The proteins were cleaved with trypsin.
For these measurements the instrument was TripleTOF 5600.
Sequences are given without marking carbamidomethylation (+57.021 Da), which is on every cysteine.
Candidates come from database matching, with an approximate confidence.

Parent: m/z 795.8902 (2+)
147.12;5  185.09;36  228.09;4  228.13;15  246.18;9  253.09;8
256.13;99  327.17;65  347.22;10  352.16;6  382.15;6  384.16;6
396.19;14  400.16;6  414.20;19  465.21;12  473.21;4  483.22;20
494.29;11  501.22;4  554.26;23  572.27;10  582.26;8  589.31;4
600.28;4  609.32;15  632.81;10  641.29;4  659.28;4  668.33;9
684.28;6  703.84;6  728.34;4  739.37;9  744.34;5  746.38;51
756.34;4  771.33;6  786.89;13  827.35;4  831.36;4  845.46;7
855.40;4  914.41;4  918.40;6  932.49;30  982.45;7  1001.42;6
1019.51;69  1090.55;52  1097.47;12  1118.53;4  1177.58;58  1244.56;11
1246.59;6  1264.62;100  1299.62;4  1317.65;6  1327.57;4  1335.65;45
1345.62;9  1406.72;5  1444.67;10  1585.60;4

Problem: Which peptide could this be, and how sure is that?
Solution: {"[Acetyl]-AAAASSASSVHDFTVK": "99%"}

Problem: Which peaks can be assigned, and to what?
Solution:
y2: 246.18
y4: 494.29
y5: 609.32
y6: 746.38
y7: 845.46
y8: 932.49
y9: 1019.51
y10: 1090.55
y11: 1177.58
y11(2+): 589.31
y12: 1264.62
y12(2+): 632.81
y13: 1335.65
y13(2+): 668.33
y14: 1406.72
y14(2+): 703.84
y15(2+): 739.37
b2: 185.09
b3: 256.13
b4: 327.17
b5: 414.20
b6: 501.22
b7: 572.27
b11: 982.45
b12: 1097.47
b13: 1244.56
b14: 1345.62
b15: 1444.67
y12-18: 1246.59
y13-18: 1317.65
b5-18: 396.19
b6-18: 483.22
b7-18: 554.26
b8-18: 641.29
b14-18: 1327.57
a3: 228.13
precursor-18(2+): 786.89
internal HD: 253.09
internal HDF: 400.16